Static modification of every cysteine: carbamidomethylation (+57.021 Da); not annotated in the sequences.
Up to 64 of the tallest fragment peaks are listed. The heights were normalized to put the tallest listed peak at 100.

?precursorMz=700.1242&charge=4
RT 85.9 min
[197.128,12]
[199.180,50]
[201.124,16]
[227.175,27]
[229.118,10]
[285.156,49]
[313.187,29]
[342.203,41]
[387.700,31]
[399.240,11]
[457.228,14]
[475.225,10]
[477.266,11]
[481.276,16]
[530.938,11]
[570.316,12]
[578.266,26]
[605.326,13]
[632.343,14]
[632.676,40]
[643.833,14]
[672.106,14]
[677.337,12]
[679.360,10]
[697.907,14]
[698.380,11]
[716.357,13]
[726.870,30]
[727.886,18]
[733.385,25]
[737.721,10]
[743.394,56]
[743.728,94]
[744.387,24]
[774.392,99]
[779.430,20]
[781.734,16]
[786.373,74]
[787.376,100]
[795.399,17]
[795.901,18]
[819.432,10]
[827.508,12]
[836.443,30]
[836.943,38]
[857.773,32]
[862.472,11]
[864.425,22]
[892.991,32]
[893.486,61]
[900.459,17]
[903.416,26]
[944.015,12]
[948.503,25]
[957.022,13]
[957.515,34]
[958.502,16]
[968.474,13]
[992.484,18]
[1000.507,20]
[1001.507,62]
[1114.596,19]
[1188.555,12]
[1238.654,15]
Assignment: ILDLDPSKVNIHGGAVSIGHPVGMSGAR [90%]
Share of listed intensity explained: 44%; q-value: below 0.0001; Species: Nematostella vectensis; Order not fixed by the main ion series: P6-K8, V9-I11, G13-I18, G23-R28
Explained peaks:
mz,ion
578.27,y6
677.34,y7
774.39,y8
387.70,y8++
968.47,y10
726.87,y16++
795.40,y17++
958.50,y20++
1114.60,y23++
743.39,y23+++
781.73,y24+++
819.43,y25+++
857.77,y26+++
227.18,b2
342.20,b3
570.32,b5
944.02,b19++
900.46,y19-NH3++
199.18,a2
285.16,internal GGAV
313.19,internal PSK
457.23,internal LDLD
743.73,y23+++ M+1
795.90,y17++ M+1

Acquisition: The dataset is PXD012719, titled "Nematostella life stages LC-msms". Sample organism: Nematostella vectensis. Digest: trypsin. Mass spectrometer: Q Exactive. Fragmentation method: HCD.